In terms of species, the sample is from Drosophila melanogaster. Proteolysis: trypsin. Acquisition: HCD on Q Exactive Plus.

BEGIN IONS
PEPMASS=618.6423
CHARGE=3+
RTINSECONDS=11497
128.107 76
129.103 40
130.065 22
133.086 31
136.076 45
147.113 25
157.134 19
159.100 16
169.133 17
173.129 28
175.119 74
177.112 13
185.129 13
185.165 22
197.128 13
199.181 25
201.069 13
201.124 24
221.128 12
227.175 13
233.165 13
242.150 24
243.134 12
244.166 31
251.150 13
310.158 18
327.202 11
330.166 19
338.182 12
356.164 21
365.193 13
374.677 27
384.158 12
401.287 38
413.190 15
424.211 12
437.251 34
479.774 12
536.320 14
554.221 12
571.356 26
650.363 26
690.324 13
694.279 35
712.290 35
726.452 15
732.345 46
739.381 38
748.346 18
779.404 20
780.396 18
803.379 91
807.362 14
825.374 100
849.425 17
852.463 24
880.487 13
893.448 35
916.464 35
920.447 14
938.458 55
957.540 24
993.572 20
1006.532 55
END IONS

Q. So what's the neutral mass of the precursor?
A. The value is 1852.905 Da, the product of (m/z − 1.00728) and 3.

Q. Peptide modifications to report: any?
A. Yes. Mods: N-ethylmaleimide on C13 and oxidation on M14.

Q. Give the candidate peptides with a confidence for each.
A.
  EHSEASALLIALC[+125.0477]M[+15.9949]PK [high]

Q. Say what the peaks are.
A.
147.113 y1
244.166 y2
732.345 y5
803.379 y6
916.464 y7
554.221 b5
712.290 b7
825.374 b8
413.190 b8²⁺
938.458 b9
129.103 y1-H2O
327.202 y3-CH4SO
739.381 y6-CH4SO
852.463 y7-CH4SO
694.279 b7-H2O
807.362 b8-H2O
920.447 b9-H2O

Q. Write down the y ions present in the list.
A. y1, y2, y5, y6 and y7.

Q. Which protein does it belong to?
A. Nucleolar pre-ribosomal-associated protein 1 (Dmel\CG12499, Q9VD07), residues 1282 to 1297.